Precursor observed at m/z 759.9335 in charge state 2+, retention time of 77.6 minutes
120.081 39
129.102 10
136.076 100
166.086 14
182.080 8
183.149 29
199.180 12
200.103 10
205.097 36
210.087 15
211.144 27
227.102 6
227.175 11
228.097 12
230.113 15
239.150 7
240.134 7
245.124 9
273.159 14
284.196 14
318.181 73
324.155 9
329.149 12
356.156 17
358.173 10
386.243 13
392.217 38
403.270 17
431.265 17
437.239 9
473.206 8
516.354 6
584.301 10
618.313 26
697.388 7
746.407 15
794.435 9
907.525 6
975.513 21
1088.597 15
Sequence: FGLLLTQKPEPIY (confident, 99%)
Elemental formula: C74H115N15O19
Monoisotopic mass: 1517.8494 Da
Precursor mass error: +2.0 ppm
Explained intensity: 73%
From protein: H/ACA ribonucleoprotein complex subunit 3 (Nop10, Q9V5P6)
Position in protein: 52-64
Residues the ladder does not order: F1-G2, T6-Q7, P9-E10, P11-I12
Annotated peaks:
* 136.076 = imm. Y
* 318.181 = b3
* 120.081 = imm. F
* 392.217 = y3
* 205.097 = b2
* 183.149 = internal PI-CO
* 211.144 = internal PI
* 618.313 = y5
* 975.513 = y8
* 403.270 = a4
* 431.265 = b4
* 746.407 = y6
* 1088.597 = y9
* 230.113 = internal TQ
* 284.196 = internal GLL
* 199.180 = internal LL-CO
* 227.175 = internal LL
* 437.239 = internal PEPI
* 324.155 = internal PEP
* 182.080 = y1
* 227.102 = internal PE

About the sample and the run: The sample was taken from Drosophila melanogaster. Protein cleavage by trypsin. MS instrument: Q Exactive | fragmentation: HCD.